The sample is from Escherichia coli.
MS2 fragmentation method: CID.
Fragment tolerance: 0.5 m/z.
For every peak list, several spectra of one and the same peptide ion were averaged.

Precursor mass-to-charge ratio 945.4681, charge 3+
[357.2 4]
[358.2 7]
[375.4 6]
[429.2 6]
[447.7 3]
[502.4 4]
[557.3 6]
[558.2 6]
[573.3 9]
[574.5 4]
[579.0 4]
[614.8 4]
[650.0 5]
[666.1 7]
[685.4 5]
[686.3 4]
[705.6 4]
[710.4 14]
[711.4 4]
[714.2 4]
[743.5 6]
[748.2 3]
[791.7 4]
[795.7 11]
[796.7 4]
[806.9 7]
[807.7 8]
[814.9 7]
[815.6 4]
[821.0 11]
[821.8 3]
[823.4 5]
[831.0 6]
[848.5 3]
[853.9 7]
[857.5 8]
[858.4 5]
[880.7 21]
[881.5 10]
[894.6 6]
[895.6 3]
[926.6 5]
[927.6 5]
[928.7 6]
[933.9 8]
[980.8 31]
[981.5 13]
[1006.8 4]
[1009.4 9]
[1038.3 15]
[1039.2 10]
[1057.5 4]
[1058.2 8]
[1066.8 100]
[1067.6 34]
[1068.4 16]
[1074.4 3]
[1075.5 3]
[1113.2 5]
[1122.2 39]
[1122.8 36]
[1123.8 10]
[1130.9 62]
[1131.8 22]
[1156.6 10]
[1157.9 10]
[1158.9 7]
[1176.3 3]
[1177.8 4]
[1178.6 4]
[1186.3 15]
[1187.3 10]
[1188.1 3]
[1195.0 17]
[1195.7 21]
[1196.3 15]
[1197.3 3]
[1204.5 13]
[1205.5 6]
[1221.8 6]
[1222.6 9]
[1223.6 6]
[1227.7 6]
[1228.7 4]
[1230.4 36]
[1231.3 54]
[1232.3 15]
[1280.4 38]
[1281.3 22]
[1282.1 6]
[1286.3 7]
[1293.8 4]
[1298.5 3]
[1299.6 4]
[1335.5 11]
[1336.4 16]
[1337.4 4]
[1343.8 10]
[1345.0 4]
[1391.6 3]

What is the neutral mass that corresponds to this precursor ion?
M = (m/z − 1.00728) × 3 = 2833.382 Da.

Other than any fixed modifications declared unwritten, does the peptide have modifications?
Modifications to report: none.

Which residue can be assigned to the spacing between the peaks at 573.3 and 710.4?
Between the peaks lies a gap of 137.1, matching histidine (H), for which the residue mass is 137.1.

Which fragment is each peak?
1066.8 = y_19²⁺, 1130.9 = y_20²⁺, 1231.3 = b_22²⁺, 1280.4 = y_23²⁺, 1122.8 = b_20-H2O²⁺, 1230.4 = y_22²⁺, 980.8 = y_17²⁺, 880.7 = y_15²⁺, 1195.0 = y_21²⁺, 1038.3 = y_18²⁺, 1186.3 = y_21-H2O²⁺, 710.4 = y_6, 1204.5 = b_11-H2O, 821.0 = y_22³⁺, 1156.6 = y_10, 573.3 = y_5, 1222.6 = b_11, 1009.4 = y_9, 857.5 = b_8-H2O, 806.9 = y_14²⁺, 358.2 = b_3-NH3, 894.6 = y_8, 1223.6 = b_11+i, 1227.7 = y_11, 557.3 = b_5-H2O, 650.0 = y_12²⁺, 823.4 = y_7, 711.4 = y_6+i, 1228.7 = y_11+i, 502.4 = y_4, 895.6 = y_8+i

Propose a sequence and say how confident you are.
QFVAEQGDSLFWQAAFDALHAQQVK
Probability correct: 99%

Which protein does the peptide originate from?
4-alpha-glucanotransferase (malQ, P15977), residues 283 to 307.

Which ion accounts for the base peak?
What appears at m/z 1066.8 is y_19²⁺, namely the last 19 residues (GDSLFWQAAFDALHAQQVK), charge 2+.